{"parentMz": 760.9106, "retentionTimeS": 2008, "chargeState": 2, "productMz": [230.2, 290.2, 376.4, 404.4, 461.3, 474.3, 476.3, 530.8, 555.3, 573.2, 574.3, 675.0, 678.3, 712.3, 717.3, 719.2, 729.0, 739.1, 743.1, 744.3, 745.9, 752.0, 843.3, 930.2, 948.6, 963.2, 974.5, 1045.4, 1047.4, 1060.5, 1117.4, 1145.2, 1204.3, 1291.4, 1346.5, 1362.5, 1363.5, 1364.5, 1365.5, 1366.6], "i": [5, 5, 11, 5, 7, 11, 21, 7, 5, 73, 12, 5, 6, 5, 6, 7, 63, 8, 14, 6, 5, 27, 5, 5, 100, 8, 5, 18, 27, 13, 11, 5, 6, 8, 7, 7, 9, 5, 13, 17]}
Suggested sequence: (+229.16)-SSGPPGMSSQK(+229.16), confident
Modifications: a TMT 6/10/11-plex tag on the N-terminus and a TMT 6/10/11-plex tag on K11
Molecular formula: C58[13C]8H111N15[15N]2O21S
Precursor mass error: -0.2 ppm
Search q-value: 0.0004
Species: Homo sapiens
Order not shown by the fragments: S1-S2, P4-G6, S9-Q10
Matched peaks:
y1: 376.4
y4: 678.3
y8: 1060.5
y8 2+: 530.8
y9: 1117.4
b2: 404.4
b3: 461.3
b6: 712.3
b7: 843.3
b8: 930.2
y3-H2O: 573.2
prec-H2O 2+: 752.0
y3-H2O isotope: 574.3

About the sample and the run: This one is from Homo sapiens. Proteins were proteolysed with trypsin. Spectra were acquired by CID fragmentation; the instrument was Orbitrap Fusion. Fragment masses are of low resolution, good to about 0.5 m/z.